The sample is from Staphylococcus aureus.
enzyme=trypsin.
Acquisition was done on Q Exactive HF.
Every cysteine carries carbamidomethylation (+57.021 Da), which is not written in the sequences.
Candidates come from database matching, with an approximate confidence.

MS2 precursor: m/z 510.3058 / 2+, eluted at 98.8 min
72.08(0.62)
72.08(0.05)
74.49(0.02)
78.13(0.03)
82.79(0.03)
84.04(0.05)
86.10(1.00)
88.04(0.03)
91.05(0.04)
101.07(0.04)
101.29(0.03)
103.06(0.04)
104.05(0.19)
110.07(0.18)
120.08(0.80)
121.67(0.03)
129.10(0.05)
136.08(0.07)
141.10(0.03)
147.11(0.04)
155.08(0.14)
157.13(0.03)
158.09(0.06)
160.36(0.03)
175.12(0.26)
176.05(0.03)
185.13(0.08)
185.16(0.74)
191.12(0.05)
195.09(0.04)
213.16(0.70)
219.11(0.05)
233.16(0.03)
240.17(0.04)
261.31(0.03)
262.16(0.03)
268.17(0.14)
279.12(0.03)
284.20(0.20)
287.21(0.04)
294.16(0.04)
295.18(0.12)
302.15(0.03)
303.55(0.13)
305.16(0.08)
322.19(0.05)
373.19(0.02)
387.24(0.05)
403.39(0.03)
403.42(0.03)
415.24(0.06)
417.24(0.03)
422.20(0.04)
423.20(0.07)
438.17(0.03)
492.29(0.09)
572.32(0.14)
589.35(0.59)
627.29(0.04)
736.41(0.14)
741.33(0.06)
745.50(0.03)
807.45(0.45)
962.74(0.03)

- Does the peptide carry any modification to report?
  No reportable modification.

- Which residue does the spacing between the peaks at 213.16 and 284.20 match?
  Observed 71.04, residue mass 71.04, matched to alanine (A).

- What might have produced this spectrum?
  {"VLAFPGIFR": 0.99}

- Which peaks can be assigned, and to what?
  86.10: imm. L/I | 120.08: imm. F | 185.16: a2 | 213.16: b2 | 72.08: imm. V | 589.35: y5 | 807.45: y7 | 175.12: y1 | 284.20: b3 | 155.08: internal-PG | 572.32: y5-NH3 | 268.17: internal-PGI | 736.41: y6 | 295.18: y5++ | 492.29: y4 | 185.13: internal-LA | 305.16: y2-NH3 | 158.09: y1-NH3 | 415.24: internal-FPGI | 219.11: internal-AF | 191.12: internal-AF-CO | 322.19: y2 | 157.13: internal-LA-CO | 302.15: internal-FPG | 373.19: internal-AFPG

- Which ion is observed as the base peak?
  m/z 86.10 is imm. L/I: the immonium ion of leucine or isoleucine.

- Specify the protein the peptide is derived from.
  NADP-dependent malic enzyme (maeB, A0A380ELF0), residues 337 to 345 (shared; other genes: 5).

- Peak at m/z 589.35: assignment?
  The peak at m/z 589.35 comes from y5, that is, the last 5 residues (PGIFR), charge 1+.

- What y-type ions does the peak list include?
  y1, y2, y4, y5, y6 and y7.